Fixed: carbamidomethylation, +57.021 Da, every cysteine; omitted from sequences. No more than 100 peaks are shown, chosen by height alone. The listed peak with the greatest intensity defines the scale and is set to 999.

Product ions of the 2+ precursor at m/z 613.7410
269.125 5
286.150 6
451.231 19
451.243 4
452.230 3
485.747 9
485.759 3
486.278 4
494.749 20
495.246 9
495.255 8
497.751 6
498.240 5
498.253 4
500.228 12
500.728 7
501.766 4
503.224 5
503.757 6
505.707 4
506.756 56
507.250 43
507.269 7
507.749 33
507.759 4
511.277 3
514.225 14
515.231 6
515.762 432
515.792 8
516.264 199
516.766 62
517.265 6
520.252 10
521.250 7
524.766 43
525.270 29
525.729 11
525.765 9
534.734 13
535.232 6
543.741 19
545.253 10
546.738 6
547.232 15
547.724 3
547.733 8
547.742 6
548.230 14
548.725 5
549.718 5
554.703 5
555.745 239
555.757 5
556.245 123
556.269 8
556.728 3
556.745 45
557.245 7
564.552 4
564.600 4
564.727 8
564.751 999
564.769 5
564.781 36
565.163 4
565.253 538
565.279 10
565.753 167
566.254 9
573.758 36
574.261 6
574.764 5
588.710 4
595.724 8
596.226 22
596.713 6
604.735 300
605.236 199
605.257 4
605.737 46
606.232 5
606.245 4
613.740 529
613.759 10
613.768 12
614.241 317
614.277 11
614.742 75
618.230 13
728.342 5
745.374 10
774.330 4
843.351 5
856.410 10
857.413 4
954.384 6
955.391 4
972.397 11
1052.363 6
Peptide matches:
1) ERS(ph)RS(ph)FER 90%
Elemental formula: C43H73N17O21P2
Calculated monoisotopic mass: 1225.4642 Da
Explained intensity: 50%
Bond coverage: 5 of 7
Stretches of unproven order: E1-R2, F6-E7
Peak labels:
mz,ion
269.125,b2-NH3
286.150,b2
451.231,y3
452.230,y3 isotope
500.228,y7-H3PO4^2
500.728,y7-H3PO4^2 isotope
511.277,b4-H3PO4
520.252,y4-H3PO4
564.751,prec-H3PO4^2
604.735,prec-H2O^2
605.236,prec-H2O^2 isotope
605.737,prec-H2O^2 2nd isotope
613.740,prec^2
614.241,prec^2 isotope
614.742,prec^2 2nd isotope
618.230,y4
774.330,y5
843.351,y6-H3PO4
954.384,b7-H3PO4
955.391,b7-H3PO4 isotope
1052.363,b7

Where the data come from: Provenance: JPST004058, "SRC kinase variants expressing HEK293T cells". The sample originates from Homo sapiens. Sample conditions: strain: HEK293T; material: cell lysate; extract: TiO2 phosphopeptide enrichment; genotype: GFP only (control). Proteolysis was carried out with trypsin.